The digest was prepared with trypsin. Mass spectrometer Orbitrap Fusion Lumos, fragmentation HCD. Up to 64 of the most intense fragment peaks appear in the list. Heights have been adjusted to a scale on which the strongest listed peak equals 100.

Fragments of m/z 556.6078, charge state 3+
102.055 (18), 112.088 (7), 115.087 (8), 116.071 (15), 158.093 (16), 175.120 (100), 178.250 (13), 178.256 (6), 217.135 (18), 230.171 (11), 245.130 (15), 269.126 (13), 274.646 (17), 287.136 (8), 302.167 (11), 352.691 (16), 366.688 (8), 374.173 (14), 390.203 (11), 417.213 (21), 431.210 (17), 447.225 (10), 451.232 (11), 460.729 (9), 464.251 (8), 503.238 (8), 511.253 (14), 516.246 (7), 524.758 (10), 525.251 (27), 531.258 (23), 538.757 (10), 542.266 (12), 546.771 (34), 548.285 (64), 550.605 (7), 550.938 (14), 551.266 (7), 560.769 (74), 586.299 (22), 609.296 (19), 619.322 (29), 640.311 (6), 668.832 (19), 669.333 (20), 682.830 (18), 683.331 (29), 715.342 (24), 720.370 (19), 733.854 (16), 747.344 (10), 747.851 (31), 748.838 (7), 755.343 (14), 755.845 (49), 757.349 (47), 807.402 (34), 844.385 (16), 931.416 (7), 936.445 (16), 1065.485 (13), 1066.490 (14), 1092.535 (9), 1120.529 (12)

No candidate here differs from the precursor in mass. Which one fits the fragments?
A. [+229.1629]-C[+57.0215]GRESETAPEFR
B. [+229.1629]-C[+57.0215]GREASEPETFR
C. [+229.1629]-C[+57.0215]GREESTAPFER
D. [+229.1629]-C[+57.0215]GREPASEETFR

Option C.

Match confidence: 99%
Peak annotations: y1 = 175.120; b8²⁺ = 560.769; y4 = 548.285; y7 = 807.402; y5 = 619.322; b10²⁺ isotope = 683.331; b7²⁺ = 525.251; b4-NH3 = 715.342; y4-NH3 = 531.258; b3-NH3 = 586.299; internal TAPF = 417.213; y6 = 720.370; b9²⁺ = 609.296; b10²⁺ = 682.830; internal PF-CO = 217.135; imm(E) = 102.055; b5²⁺ = 431.210; y4²⁺ = 274.646; y1-NH3 = 158.093; b5-NH3 = 844.385; y8 = 936.445; internal PF = 245.130; y9 isotope = 1066.490; internal PFE = 374.173; y9 = 1065.485; b8 = 1120.529; b1 = 390.203; b3²⁺ = 302.167; y3 = 451.232; cleaved tag = 230.171; b2 = 447.225; a8 = 1092.535; b4²⁺ = 366.688; y2-NH3 = 287.136; b6-NH3 = 931.416; b7-H2O²⁺ = 516.246; imm(R-NH3) = 112.088; p-H2O³⁺ = 550.605